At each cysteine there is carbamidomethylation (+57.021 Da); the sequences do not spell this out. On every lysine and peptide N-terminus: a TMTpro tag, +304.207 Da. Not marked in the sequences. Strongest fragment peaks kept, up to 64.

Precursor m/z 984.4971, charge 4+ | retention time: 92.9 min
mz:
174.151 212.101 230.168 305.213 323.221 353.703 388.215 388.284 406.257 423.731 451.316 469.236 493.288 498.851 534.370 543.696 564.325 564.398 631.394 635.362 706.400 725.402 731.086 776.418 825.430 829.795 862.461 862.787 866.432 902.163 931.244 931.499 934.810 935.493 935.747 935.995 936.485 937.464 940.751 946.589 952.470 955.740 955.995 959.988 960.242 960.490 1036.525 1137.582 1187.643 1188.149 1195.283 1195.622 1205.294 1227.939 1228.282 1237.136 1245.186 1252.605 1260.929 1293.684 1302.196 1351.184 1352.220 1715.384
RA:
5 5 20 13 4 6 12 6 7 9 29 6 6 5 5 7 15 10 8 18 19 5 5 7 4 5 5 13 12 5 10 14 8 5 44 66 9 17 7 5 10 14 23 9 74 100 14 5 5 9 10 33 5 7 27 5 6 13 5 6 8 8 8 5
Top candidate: TSAAACAVTDLS[Phospho]DDS[Phospho]DFDEKAKLK (prob. 90%)
Mods: phosphorylation on S12 and phosphorylation on S15; Molecular formula: C138[13C]28H274N32[15N]8O61P2S; Error: +3.2 ppm; Cleavages seen: 15 of 23; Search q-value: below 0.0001; Protein: Something about silencing protein 10 (UTP3, Q9NQZ2); Location: 354-377; Residues whose order the peaks leave open: L11-D18, E19-K20
What each peak is:
305.21  intact tag
406.26  b1
451.32  y1
493.29  b2
498.85  y3++
534.37  y4++
543.70  y6+++
564.33  b3
564.40  y2
635.36  b4
706.40  b5
866.43  b6
937.46  b7
959.99  parent-H3PO4++++
1036.53  b8
1137.58  b9
1252.61  b10

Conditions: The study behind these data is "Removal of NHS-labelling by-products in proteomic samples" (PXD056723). The study's record names Homo sapiens and Bos taurus. Conditions of this sample: strain: Expi293; material: cell line tryptic peptides; treatment: pooled quench conditions; extract: phosphopeptide enriched (Zr IMAC); pooled channels: Tris, hydroxylamine, methylamine quench. Proteins were digested with trypsin. The fragmentation method was HCD, and the measurements were made on Orbitrap Ascend.